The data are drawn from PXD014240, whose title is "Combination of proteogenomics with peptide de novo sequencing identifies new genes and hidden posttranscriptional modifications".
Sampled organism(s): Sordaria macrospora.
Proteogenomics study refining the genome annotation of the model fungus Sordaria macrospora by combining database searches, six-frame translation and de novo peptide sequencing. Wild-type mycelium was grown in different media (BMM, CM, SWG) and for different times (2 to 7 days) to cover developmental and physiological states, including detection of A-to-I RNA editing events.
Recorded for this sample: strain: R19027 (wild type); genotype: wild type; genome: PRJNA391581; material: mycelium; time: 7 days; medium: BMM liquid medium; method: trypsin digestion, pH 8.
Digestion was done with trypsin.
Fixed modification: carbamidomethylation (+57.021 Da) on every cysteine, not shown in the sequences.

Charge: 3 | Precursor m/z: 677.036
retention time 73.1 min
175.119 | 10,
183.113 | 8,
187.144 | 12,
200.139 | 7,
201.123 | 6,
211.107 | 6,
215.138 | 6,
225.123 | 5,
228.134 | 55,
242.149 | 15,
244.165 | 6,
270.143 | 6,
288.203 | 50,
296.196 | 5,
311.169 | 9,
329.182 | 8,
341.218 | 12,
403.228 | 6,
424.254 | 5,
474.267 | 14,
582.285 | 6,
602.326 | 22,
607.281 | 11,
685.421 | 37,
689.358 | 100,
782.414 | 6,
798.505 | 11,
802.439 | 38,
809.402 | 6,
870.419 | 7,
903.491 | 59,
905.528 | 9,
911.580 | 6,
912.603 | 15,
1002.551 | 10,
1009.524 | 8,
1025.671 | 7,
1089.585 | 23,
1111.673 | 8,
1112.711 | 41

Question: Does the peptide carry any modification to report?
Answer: No, nothing to report.

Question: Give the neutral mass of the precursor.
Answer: 2028.086 Da, which is the difference m/z − 1.00728 multiplied by 3.

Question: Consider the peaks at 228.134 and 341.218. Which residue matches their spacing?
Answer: Observed 113.084, residue mass 113.084, matched to leucine or isoleucine (L/I).

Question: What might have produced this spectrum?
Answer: LNLPTNSSLSVTLSQADLR (confidence 0.99)

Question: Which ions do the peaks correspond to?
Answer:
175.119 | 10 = y1,
183.113 | 8 = internal SL-H2O,
187.144 | 12 = internal TL-CO,
200.139 | 7 = a2,
201.123 | 6 = internal SL,
211.107 | 6 = b2-NH3,
215.138 | 6 = internal TL,
225.123 | 5 = unassigned,
228.134 | 55 = b2,
242.149 | 15 = unassigned,
244.165 | 6 = unassigned,
270.143 | 6 = unassigned,
288.203 | 50 = y2,
296.196 | 5 = unassigned,
311.169 | 9 = internal LSQ-H2O,
329.182 | 8 = internal LSQ,
341.218 | 12 = b3,
403.228 | 6 = y3,
424.254 | 5 = unassigned,
474.267 | 14 = y4,
582.285 | 6 = unassigned,
602.326 | 22 = y5,
607.281 | 11 = unassigned,
685.421 | 37 = unassigned,
689.358 | 100 = y6,
782.414 | 6 = unassigned,
798.505 | 11 = unassigned,
802.439 | 38 = y7,
809.402 | 6 = unassigned,
870.419 | 7 = unassigned,
903.491 | 59 = y8,
905.528 | 9 = unassigned,
911.580 | 6 = unassigned,
912.603 | 15 = unassigned,
1002.551 | 10 = y9,
1009.524 | 8 = b10-H2O,
1025.671 | 7 = unassigned,
1089.585 | 23 = y10,
1111.673 | 8 = unassigned,
1112.711 | 41 = unassigned